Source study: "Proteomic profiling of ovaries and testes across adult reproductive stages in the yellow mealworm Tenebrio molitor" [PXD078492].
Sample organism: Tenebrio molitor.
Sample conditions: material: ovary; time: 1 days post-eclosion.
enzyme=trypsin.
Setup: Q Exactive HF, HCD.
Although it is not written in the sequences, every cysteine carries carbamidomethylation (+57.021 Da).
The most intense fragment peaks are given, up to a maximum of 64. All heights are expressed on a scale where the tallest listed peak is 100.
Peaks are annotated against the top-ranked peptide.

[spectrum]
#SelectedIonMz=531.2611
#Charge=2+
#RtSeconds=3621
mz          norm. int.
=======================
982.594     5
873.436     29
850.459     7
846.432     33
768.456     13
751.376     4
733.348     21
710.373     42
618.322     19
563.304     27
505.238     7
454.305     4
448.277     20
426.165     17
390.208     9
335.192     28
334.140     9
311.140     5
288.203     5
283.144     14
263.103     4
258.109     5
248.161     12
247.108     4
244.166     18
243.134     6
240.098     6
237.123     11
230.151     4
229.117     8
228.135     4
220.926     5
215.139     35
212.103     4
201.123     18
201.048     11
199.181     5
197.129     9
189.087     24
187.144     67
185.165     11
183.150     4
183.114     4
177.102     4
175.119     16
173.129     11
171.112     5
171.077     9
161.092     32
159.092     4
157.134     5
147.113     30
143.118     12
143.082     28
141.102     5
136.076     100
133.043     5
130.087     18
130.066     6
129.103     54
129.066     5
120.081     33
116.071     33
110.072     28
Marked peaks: 147.113: y1 | 248.161: y2 | 335.192: y3 | 448.277: y4 | 563.304: y5 | 710.373: y6 | 873.436: y7 | 189.087: b2 | 129.103: y1-H2O | 130.087: y1-NH3 | 230.151: y2-H2O | 171.077: b2-H2O | 334.140: b3-H2O | 161.092: a2 | 173.129: internal IS-CO | 183.114: internal IS-H2O | 201.123: internal IS | 229.117: internal DI | 263.103: internal FD | 283.144: internal YF-CO | 311.140: internal YF | 426.165: internal YFD | 120.081: Imm-F | 136.076: Imm-Y
Sequence: STYFDISTK [0.99]
PTMs: none
Molecular formula: C48H72N10O17
Bonds covered: 7 of 8
Precursor neutral mass: 1060.508 Da
Stretches of unproven order: S1-T2
Another precursor seems to contribute: TLLDIDNTR (2+, m/z 530.79): 175.119: y1 | 215.139: b2 | 390.208: y3 | 505.238: y4 | 618.322: y5 | 733.348: y6 | 846.432: y7